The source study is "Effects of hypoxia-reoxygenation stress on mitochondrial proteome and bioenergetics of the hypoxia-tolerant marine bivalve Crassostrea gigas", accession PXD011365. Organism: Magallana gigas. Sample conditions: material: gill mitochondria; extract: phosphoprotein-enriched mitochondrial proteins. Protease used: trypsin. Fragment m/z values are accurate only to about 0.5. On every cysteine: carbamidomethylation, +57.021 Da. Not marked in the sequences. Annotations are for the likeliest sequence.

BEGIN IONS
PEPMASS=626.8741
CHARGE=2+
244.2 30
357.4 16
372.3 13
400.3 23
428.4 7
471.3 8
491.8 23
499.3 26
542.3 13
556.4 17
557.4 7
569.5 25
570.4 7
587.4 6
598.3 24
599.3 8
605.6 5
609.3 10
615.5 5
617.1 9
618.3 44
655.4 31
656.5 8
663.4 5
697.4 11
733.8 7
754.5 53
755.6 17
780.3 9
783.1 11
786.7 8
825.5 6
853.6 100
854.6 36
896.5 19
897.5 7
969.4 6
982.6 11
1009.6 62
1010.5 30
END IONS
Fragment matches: 244.2 is y2 | 357.4 is y3 | 372.3 is a4 | 400.3 is b4 | 428.4 is y4 | 471.3 is a5 | 499.3 is b5 | 556.4 is y5 | 557.4 is y5 isotope | 598.3 is b6 | 599.3 is b6 isotope | 618.3 is precursor-H2O++ | 655.4 is y6 | 656.5 is y6 isotope | 697.4 is b7 | 754.5 is y7 | 755.6 is y7 isotope | 825.5 is b8 | 853.6 is y8 | 854.6 is y8 isotope | 896.5 is b9 | 897.5 is b9 isotope | 1009.6 is b10 | 1010.5 is b10 isotope
Ranked matches:
1. VGGWVVVQAIPK (99%)
PTMs: none | Matched intensity: 79% | Bonds covered: 7 of 11 | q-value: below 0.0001